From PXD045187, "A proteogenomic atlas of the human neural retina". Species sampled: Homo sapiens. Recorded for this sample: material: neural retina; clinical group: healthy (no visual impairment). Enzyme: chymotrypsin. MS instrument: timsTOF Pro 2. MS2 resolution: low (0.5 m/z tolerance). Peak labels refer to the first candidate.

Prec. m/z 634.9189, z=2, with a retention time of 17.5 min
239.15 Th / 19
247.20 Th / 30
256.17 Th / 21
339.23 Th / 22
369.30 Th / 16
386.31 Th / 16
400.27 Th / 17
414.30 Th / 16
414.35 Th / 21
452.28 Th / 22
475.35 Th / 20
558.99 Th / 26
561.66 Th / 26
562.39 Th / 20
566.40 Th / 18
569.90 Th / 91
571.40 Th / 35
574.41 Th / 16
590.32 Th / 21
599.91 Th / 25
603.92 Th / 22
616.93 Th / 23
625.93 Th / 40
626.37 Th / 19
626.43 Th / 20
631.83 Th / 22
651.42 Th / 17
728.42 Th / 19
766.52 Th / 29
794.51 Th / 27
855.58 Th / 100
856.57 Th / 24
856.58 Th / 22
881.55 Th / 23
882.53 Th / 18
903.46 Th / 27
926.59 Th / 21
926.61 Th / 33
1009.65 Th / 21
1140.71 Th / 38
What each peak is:
475.35 → y4+
574.41 → y5+ +V
855.58 → y8+ +PAL
926.61 → y9+ +A
1140.71 → y11+ +TI
414.35 → b4+
794.51 → b8+
881.55 → b9+ +S
1009.65 → b10+ +K
386.31 → a4+
766.52 → a8+
625.93 → p-H2O++
856.57 → y8+ isotope
What it could be:
  KTIAPALVSKKL: 0.99
Chemical formula: C59H109N15O15
Calculated mass: 1267.8228 Da
Precursor error: +0.4 ppm
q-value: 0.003
Order taken from the database: T2-I3, P5-L7, K11-L12